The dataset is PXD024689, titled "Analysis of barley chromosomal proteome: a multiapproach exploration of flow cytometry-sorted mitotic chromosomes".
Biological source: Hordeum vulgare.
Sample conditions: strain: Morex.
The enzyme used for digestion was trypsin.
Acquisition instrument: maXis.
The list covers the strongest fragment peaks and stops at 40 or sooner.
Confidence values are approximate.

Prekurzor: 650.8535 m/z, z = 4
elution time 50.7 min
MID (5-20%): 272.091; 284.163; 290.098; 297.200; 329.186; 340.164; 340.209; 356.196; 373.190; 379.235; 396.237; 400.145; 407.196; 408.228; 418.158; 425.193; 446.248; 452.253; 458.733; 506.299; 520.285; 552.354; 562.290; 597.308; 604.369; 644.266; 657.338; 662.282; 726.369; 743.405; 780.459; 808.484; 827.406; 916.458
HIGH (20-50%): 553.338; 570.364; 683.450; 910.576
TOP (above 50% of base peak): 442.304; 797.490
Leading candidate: KYDLHSTAPFQSSDILNLQPVVK
Certainty: 90%
Other possibilities: none found
Modified residues: none; Calculated monoisotopic mass: 2599.3646 Da; Backbone bonds with an ion: 9 of 22; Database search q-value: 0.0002
Labelled peaks: int SSD-H2O at 272.091, int SSD at 290.098, int NLQ at 356.196, int PFQ at 373.190, b3 at 407.196, int QSSD at 418.158, y4 at 442.304, b8++ at 458.733, b4 at 520.285, y5-NH3 at 553.338, y5 at 570.364, b5 at 657.338, int PFQSSD at 662.282, y6 at 683.450, b6-H2O at 726.369, y7-NH3 at 780.459, y7 at 797.490, b7-H2O at 827.406, y8 at 910.576, b8 at 916.458